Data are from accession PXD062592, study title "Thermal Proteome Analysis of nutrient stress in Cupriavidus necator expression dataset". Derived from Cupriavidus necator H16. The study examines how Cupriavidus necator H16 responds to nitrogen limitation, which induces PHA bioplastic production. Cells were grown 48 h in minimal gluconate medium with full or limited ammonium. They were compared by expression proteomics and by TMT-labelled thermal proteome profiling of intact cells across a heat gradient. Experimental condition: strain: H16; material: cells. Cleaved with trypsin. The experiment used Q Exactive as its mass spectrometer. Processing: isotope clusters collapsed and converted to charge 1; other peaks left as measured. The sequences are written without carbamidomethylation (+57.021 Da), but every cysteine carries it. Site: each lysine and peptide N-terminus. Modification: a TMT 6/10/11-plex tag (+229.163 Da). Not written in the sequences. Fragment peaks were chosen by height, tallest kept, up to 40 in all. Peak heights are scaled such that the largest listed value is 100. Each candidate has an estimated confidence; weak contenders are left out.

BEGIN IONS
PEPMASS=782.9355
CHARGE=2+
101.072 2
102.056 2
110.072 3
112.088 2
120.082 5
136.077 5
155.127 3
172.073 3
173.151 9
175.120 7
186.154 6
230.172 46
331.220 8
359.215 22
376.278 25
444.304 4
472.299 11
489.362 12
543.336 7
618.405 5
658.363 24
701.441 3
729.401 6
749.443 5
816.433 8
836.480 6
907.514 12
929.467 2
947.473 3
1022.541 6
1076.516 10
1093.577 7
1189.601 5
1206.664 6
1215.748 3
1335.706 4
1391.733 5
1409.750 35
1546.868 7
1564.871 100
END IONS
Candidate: ELADASMELK 99%
Modifications: only the fixed ones
Formula: C62[13C]8H119N13[15N]2O22S
Calculated monoisotopic mass: 1563.8584 Da
Precursor error: -1.2 ppm
Cleavages seen: 9 of 9
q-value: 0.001
Protein match: Stress-induced protein (H16_A0952, Q0KD24)
Organism: Cupriavidus necator
Neutral mass: 1563.856 Da
Order not fixed by the main ion series: none
Ions assigned: 376.278 [y1], 489.362 [y2], 618.405 [y3], 749.443 [y4], 836.480 [y5], 907.514 [y6], 1022.541 [y7], 1093.577 [y8], 1206.664 [y9], 359.215 [b1], 472.299 [b2], 543.336 [b3], 658.363 [b4], 729.401 [b5], 816.433 [b6], 947.473 [b7], 1076.516 [b8], 1189.601 [b9], 929.467 [b7-H2O], 331.220 [a1], 444.304 [a2], 1564.871 [prec], 102.056 [imm. E], 230.172 [tag ion]